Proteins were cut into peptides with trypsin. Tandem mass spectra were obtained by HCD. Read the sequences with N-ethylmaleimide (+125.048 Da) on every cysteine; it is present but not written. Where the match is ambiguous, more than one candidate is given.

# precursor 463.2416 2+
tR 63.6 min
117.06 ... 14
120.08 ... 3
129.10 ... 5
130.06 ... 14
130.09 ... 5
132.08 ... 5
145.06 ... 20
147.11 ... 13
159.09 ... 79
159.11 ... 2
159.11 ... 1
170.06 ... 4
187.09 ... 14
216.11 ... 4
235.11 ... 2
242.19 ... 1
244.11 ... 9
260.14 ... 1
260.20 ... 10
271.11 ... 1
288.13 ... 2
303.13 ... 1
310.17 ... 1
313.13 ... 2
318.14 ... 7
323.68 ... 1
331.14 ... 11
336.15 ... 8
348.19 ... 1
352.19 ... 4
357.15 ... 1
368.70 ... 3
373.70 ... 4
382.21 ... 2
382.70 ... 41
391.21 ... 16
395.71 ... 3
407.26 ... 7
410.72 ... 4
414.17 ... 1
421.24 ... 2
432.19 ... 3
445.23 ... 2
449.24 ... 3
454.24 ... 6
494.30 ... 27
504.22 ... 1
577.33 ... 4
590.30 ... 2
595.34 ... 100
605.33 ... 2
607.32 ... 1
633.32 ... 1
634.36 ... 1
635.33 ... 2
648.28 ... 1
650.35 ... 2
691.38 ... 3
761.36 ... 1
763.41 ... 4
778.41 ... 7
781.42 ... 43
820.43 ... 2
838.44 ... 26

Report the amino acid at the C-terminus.
Lysine, written K.

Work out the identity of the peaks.
117.06 a2; 120.08 immonium F; 129.10 y1-H2O; 130.09 y1-NH3; 145.06 b2; 147.11 y1; 159.09 immonium W; 216.11 int GW-CO; 235.11 int SF; 242.19 y2-H2O; 244.11 int GW; 260.14 int WT-CO; 260.20 y2; 288.13 int WT; 313.13 b3-H2O; 318.14 int TSF-H2O; 331.14 b3; 336.15 int TSF; 348.19 int SFL; 382.21 y6-H2O^2+; 382.70 y6-NH3^2+; 391.21 y6^2+; 407.26 y3; 410.72 y7-H2O^2+; 414.17 b4-H2O; 432.19 b4; 449.24 int TSFL; 454.24 p-H2O^2+; 494.30 y4; 577.33 y5-H2O; 595.34 y5; 648.28 b6-H2O; 761.36 b7-H2O; 763.41 y6-H2O; 781.42 y6; 820.43 y7-H2O; 838.44 y7

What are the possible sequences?
SGWTSFLK (99%)

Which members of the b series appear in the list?
b2, b3 and b4.

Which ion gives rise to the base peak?
Identity of m/z 595.34: y5 - the last 5 residues (TSFLK), charge 1+.

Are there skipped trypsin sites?
Zero missed sites.